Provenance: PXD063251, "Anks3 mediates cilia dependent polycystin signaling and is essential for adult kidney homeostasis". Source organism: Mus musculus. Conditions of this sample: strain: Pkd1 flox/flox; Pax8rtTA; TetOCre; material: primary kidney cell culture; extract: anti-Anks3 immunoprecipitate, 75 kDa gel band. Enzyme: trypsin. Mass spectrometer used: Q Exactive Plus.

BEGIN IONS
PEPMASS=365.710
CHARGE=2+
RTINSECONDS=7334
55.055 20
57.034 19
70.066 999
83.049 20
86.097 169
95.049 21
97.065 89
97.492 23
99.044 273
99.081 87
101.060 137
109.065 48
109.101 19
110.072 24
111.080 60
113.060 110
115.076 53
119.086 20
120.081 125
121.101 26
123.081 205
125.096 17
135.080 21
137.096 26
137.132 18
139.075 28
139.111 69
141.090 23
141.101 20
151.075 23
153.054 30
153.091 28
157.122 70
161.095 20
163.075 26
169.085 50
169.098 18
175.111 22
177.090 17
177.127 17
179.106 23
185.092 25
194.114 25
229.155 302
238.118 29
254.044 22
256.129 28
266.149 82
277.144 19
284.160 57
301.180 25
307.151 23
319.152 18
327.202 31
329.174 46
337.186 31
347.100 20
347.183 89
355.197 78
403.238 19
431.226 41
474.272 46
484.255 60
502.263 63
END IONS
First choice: FPGSLPL (low)
Neutral mass: 729.405 Da
Peak annotations: [(70.07, "imm(P)"), (86.10, "imm(L/I)"), (120.08, "imm(F)"), (229.16, "y2"), (355.20, "int(PGSL)"), (474.27, "a5"), (484.26, "b5-H2O"), (502.26, "b5")]